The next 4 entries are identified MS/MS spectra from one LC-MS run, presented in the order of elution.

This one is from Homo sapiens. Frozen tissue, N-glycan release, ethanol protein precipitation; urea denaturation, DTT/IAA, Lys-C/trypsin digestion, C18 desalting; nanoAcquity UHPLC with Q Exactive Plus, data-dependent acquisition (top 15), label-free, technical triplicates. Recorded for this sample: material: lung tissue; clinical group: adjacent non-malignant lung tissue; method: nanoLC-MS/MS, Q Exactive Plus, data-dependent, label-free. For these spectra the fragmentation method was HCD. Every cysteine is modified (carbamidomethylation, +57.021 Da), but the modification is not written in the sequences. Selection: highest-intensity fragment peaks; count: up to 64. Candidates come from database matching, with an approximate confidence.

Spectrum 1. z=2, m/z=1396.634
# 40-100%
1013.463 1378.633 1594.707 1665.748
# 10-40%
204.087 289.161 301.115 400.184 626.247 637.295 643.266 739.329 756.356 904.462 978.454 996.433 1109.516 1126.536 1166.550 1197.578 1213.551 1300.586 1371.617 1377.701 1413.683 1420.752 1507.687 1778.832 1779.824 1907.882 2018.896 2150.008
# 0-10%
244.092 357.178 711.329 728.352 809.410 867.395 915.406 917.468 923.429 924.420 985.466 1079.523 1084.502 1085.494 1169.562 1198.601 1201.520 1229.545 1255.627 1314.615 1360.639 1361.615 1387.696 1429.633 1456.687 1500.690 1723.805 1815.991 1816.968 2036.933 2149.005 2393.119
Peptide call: NADVNELQEIASEPDSTHVYNVAEF selected as M+1
Match confidence: strong, 90%
Alternatives: n/a
Mods: none; Chemical formula: C120H179N31O46; Backbone bonds with an ion: 13 of 24
Fragment matches: y12 at 1378.633, y15 at 1665.748, b9 at 1013.463, y14 at 1594.707, b6 at 643.266, y16 iso1 at 1779.824, b7 at 756.356, b3 at 301.115, y16 at 1778.832, y17 at 1907.882, b10 at 1126.536, y10 at 1166.550, internal PDSTHV at 637.295, y18-NH3 at 2018.896, b22^2+ at 1213.551, b9-NH3 at 996.433, b7-NH3 at 739.329, y19 iso1 at 2150.008, y13 at 1507.687, b4 at 400.184, b6-NH3 at 626.247, b10-NH3 at 1109.516, b11 at 1197.578, b8-NH3 at 867.395, internal NE at 244.092, y19 at 2149.005, y12-NH3 at 1361.615, internal NEL at 357.178, y12-H2O at 1360.639, a9 at 985.466, y9 at 1079.523

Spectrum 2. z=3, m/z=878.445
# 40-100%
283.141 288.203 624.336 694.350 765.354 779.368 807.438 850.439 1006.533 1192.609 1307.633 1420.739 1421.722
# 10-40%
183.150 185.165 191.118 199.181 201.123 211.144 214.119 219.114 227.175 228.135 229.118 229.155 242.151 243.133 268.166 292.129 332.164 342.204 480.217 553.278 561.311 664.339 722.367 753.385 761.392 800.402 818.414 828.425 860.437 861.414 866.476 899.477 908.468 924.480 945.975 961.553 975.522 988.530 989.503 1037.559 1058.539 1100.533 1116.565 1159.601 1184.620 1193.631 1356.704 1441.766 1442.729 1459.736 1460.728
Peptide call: SAYQGTPLPANILDWQALNYEIR
Match confidence: strong, 90%
Alternatives: n/a
Mods: none; Chemical formula: C120H181N31O36; Backbone bonds with an ion: 9 of 22
Fragment matches: y6 at 807.438, y10 at 1307.633, y8 at 1006.533, y11 at 1420.739, y9 at 1192.609, y5 at 694.350, internal PANILD at 624.336, internal PAN at 283.141, y2 at 288.203, y15^2+ at 908.468, y8-H2O at 988.530, y8-NH3 at 989.503, y15-H2O^2+ at 899.477, b8 at 818.414, internal ILD at 342.204, b11 at 1100.533, b8-H2O at 800.402

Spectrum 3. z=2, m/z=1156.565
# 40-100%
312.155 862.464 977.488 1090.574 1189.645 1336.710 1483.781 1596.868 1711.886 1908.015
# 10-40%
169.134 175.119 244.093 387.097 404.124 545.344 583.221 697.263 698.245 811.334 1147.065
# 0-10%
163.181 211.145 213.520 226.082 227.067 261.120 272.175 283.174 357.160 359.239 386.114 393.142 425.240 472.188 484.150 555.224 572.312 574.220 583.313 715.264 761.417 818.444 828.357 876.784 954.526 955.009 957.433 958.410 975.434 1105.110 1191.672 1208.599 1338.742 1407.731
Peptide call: QDCPVDLFFVLDTSESVALR selected as M+1
Match confidence: strong, 90%
Alternatives: n/a
Mods: only the fixed ones; Chemical formula: C102H159N25O34S; Backbone bonds with an ion: 14 of 19
Fragment matches: y12 at 1336.710, y13 at 1483.781, y10 at 1090.574, y11 at 1189.645, internal PVD at 312.155, y9 at 977.488, y15 at 1711.886, y14 at 1596.868, y8 at 862.464, y17 at 1908.015, p-H2O^2+ at 1147.065, b3 at 404.124, b6-NH3 at 698.245, b3-NH3 at 387.097, b5-NH3 at 583.221, y1 at 175.119, b7-NH3 at 811.334, b2 at 244.093, b6-H2O at 697.263, y5 at 545.344, b3-H2O at 386.114, internal DCPV at 472.188, internal PVDL at 425.240, y3 at 359.239, y7 at 761.417, internal CPV at 357.160, internal PVDLF at 572.312, b7 at 828.357, b8 at 975.434, b2-H2O at 226.082, b2-NH3 at 227.067, b4-NH3 at 484.150

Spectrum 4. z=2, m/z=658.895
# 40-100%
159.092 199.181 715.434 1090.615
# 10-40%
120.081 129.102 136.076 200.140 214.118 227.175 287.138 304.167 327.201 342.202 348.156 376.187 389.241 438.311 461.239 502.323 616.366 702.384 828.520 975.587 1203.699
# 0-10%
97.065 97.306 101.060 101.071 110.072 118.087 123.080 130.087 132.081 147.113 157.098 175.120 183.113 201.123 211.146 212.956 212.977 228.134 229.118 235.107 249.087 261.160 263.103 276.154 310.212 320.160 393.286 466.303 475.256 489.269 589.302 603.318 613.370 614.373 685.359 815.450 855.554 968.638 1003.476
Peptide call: ILDFLVNLLEK
Match confidence: very strong, 99%
Alternatives: n/a
Mods: none; Chemical formula: C63H105N13O17; Backbone bonds with an ion: 10 of 10
Fragment matches: a2 at 199.181, y9 at 1090.615, y6 at 715.434, b2 at 227.175, b3 at 342.202, y7 at 828.520, imm F at 120.081, y8 at 975.587, y5 at 616.366, internal LDF at 376.187, y1-H2O at 129.102, y10 at 1203.699, internal VN at 214.118, y3 at 389.241, internal LVN at 327.201, y4 at 502.323, internal NL-CO at 200.140, b4 at 489.269, y2 at 276.154, internal DF at 263.103, y1 at 147.113, internal NL at 228.134, internal LD-CO at 201.123, internal DF-CO at 235.107, y1-NH3 at 130.087, internal DFLV at 475.256, internal LD at 229.118, internal FL at 261.160